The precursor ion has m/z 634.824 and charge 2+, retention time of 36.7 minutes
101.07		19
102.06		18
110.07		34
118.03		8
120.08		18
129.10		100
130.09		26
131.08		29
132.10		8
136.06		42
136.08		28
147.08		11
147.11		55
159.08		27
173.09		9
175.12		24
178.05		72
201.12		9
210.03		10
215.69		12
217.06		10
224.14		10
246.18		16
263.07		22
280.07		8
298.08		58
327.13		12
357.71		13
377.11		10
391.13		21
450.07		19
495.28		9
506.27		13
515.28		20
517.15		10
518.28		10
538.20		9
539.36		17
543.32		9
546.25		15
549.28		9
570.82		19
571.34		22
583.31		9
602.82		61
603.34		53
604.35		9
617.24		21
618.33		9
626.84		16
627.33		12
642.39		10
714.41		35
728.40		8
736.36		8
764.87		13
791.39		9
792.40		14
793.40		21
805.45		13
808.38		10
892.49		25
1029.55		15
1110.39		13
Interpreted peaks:
101.07  immonium Q
120.08  immonium F
129.10  y1-H2O
130.09  y1-NH3
147.11  y1
246.18  y2
263.07  b2
327.13  b3-CH4SO
391.13  b3
495.28  y8-NH3(2+)
538.20  b4
539.36  y5-CH4SO
602.82  p-CH4SO(2+)
Best candidate: M(+15.99)DQFKPM(+15.99)LVK
Reliability: very likely, 90%
Modifications: oxidation on M1 and oxidation on M7 | Calculated mass: 1267.6305 Da | Explained intensity: 30%

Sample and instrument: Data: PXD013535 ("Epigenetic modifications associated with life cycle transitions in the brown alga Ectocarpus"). This sample is of Ectocarpus siliculosus origin. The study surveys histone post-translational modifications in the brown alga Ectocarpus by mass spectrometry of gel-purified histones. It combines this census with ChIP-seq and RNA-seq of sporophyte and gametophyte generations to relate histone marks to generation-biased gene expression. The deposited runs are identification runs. The sample: strain: Ec32; material: histones from isolated nuclei; extract: acid-extracted histones, SDS-PAGE gel band, protease digest. Protease: trypsin. Mass spectrometer Q Exactive HF-X, fragmentation HCD.